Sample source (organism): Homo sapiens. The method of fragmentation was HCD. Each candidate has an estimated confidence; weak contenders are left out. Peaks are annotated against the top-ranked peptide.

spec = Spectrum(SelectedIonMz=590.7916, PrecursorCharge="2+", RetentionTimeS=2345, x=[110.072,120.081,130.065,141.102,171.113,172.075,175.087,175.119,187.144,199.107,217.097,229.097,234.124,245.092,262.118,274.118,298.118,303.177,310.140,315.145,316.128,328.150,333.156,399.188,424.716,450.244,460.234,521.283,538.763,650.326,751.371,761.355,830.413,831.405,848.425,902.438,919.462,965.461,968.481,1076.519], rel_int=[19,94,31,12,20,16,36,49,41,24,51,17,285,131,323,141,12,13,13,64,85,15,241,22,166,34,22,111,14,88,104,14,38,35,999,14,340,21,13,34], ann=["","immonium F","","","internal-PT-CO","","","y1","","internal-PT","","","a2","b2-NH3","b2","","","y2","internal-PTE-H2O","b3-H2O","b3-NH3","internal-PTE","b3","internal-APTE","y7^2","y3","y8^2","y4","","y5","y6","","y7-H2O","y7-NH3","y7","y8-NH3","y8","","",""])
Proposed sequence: NFAPTEAFQR (99%)
PTMs: none; Chemical formula: C53H77N15O16; Theoretical neutral mass: 1179.5673 Da; Matched intensity: 88%; Bond coverage: 8 of 9; Protein match: Alpha-N-acetylneuraminate alpha-2,8-sialyltransferase ST8SIA3 (ST8SIA3, O43173); Taxon: Homo sapiens; Neutral mass: 1179.569 Da; Residues whose order the peaks leave open: N1-F2